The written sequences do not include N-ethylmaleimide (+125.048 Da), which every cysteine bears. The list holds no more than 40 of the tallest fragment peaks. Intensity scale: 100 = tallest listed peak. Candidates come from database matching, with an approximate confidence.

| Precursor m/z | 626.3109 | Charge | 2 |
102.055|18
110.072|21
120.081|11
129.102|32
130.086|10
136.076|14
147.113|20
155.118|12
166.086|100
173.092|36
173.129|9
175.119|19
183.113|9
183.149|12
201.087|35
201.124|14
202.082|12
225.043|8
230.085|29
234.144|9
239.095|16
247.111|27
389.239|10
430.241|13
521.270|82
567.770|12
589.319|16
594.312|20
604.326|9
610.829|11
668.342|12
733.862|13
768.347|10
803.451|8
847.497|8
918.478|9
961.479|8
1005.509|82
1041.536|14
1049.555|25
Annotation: 147.11 [y1]; 389.24 [y3]; 589.32 [y5]; 803.45 [y7]; 918.48 [y8]; 1005.51 [y9]; 247.11 [b2]; 129.10 [y1-18]; 130.09 [y1-17]; 567.77 [y10-18^2]; 183.11 [b2-64]; 594.31 [prec-64^2]; 102.06 [imm. E]
Best candidate: VM[Oxidation]SDTIAELEK
Confidence: 99%
Molecular formula: C52H90N12O21S
Calculated monoisotopic mass: 1250.6064 Da
Explained intensity: 33%
Bond coverage: 6 of 10
Species: Drosophila melanogaster
Observed mass: 1250.607 Da
Order not fixed by the main ion series: V1-M2, T5-I6, A7-E8, L9-E10

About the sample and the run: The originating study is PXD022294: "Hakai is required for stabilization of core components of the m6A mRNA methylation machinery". The sample derives from Drosophila melanogaster. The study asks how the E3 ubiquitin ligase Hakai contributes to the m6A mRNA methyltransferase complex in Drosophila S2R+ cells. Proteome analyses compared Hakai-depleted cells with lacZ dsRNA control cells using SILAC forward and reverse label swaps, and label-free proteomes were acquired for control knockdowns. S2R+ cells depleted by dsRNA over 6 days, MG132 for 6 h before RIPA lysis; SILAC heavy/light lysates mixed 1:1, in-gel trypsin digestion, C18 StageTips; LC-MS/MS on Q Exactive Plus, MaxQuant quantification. Sample conditions: strain: S2R+; material: cells; genotype: control knockdown (lacZ dsRNA). Digestion was done with trypsin. MS instrument: Q Exactive Plus | fragmentation: HCD.